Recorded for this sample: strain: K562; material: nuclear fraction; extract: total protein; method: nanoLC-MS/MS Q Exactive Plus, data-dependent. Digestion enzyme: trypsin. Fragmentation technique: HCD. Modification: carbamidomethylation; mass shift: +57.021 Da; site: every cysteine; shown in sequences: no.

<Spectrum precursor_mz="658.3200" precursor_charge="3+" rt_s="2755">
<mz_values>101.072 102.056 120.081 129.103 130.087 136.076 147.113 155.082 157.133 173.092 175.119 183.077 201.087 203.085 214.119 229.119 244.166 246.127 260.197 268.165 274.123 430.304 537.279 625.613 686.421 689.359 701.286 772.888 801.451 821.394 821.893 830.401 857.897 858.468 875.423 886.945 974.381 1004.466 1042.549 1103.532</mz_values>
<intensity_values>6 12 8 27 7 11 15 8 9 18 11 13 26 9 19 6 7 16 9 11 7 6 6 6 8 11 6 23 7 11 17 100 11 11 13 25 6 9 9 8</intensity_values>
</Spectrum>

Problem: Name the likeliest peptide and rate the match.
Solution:
1. EAIN(+0.98)GQREDTGDQQGLLK: high

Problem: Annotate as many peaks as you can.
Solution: 101.072 is Q immonium, 102.056 is a1, 129.103 is y1-H2O, 130.087 is y1-NH3, 147.113 is y1, 173.092 is a2, 183.077 is b2-H2O, 201.087 is b2, 229.119 is IN(+0.98) internal, 260.197 is y2, 430.304 is y4, 686.421 is y6, 772.888 is y14++, 801.451 is y7, 821.394 is y15-H2O++, 821.893 is y15-NH3++, 830.401 is y15++, 858.468 is y8, 886.945 is y16++

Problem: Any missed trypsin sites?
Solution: 1 skipped, after R7.

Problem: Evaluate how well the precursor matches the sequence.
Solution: Error -5.9 ppm vs. calculated m/z 658.3239.

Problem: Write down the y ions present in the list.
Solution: y1, y2, y4, y6, y7, y8, y14, y15 and y16.